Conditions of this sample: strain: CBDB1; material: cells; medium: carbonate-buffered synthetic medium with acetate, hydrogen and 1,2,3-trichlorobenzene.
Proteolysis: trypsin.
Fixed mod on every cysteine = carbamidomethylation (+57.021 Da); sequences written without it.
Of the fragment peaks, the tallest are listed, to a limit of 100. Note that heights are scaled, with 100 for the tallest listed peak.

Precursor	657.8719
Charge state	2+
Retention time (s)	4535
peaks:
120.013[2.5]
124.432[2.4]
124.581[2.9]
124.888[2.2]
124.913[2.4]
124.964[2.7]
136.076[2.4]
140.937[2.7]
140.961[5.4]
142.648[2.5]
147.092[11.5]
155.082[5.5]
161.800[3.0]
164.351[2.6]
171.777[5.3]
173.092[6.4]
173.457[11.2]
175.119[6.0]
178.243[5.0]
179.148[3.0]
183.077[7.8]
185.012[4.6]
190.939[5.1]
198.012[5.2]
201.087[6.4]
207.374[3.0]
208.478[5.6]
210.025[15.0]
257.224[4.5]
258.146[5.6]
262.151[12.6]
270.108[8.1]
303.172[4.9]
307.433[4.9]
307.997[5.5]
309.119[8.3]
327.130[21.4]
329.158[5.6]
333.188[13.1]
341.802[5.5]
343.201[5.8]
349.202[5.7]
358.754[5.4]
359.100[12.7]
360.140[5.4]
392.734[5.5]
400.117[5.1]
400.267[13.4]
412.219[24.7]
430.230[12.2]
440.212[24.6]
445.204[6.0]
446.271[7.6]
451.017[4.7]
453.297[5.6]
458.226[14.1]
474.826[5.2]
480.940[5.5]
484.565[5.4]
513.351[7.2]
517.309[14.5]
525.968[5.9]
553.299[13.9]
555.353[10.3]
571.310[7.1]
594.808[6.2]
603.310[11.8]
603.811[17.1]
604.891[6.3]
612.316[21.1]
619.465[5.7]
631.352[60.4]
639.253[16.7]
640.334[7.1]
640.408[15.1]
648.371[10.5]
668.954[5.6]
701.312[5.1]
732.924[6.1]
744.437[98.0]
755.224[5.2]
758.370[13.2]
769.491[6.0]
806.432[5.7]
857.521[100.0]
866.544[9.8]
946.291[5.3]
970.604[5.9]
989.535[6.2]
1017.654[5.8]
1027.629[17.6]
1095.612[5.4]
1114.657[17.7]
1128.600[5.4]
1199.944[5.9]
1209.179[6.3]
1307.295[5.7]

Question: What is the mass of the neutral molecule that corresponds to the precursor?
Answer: Subtract 1.00728 from the m/z and multiply the result by 2: 1313.729 Da.

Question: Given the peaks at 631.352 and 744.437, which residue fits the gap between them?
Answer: Measured gap 113.085 versus residue mass 113.084: a match to leucine or isoleucine (L/I).

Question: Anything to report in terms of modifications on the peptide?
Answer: No.

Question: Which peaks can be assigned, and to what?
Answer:
* 173.092 = a2
* 175.119 = y1
* 183.077 = b2-18
* 201.087 = b2
* 258.146 = int. SGL
* 262.151 = y2
* 270.108 = b3-18
* 327.130 = b4-18
* 333.188 = y3
* 430.230 = a5
* 440.212 = b5-18
* 446.271 = y4
* 458.226 = b5
* 517.309 = y5
* 553.299 = b6-18
* 571.310 = b6
* 631.352 = y6
* 744.437 = y7
* 857.521 = y8
* 970.604 = y9
* 1027.629 = y10
* 1114.657 = y11

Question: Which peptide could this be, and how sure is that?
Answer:
  EASGLLINALASR [high]

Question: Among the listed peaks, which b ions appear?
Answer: b2, b5 and b6.

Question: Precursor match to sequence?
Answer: The theoretical m/z is 657.8724, which gives an error of -0.8 ppm.